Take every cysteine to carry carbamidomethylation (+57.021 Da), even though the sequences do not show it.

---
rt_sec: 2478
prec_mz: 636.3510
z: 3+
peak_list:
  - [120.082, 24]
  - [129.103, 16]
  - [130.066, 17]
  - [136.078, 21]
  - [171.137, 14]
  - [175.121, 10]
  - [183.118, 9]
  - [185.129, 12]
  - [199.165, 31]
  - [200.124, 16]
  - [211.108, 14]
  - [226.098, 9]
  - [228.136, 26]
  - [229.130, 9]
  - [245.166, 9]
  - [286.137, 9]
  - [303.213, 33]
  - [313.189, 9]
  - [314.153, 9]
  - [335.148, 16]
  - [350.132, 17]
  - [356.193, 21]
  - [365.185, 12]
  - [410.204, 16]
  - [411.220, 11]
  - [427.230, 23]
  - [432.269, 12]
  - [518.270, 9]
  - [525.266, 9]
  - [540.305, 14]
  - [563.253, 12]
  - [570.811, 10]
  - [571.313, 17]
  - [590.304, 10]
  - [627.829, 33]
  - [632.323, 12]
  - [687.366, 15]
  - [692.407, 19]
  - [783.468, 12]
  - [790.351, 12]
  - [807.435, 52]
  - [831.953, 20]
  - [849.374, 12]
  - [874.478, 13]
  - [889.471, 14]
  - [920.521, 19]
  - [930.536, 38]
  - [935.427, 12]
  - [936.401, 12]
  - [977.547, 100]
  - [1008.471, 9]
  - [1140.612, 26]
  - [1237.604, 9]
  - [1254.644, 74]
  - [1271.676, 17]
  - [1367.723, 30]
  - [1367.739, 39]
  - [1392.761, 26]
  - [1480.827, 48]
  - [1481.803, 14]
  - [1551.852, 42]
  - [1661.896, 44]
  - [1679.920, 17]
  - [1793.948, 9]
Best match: LNQALINYGLDFLEKR
Estimated probability: 99%
Close rivals: n/a
PTMs: none; Chemical formula: C87H139N23O25; Bonds covered: 13 of 15; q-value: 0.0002; Organism: Cucumis melo; Measured neutral mass: 1906.031 Da
Ion assignments:
977.547	y8
1254.644	y10
807.435	y6
1480.827	y12
1661.896	y14-H2O
1551.852	y13
1367.739	y11
303.213	y2
627.829	y10++
228.136	b2
1140.612	y9
120.082	immonium F
427.230	b4
356.193	b3
136.078	immonium Y
831.953	y14-NH3++
692.407	y5
920.521	y7
1679.920	y14
410.204	b4-NH3
211.108	b2-NH3
540.305	b5
185.129	internal AL
570.811	y9++
175.121	y1
313.189	internal QAL
1237.604	y10-NH3
1793.948	y15

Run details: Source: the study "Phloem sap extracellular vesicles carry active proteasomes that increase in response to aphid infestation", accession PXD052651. Sample source (organism): Cucumis melo var. momordica. Sample details: material: phloem sap extracellular vesicles. The peptides result from digestion with trypsin. Measured on TripleTOF 5600.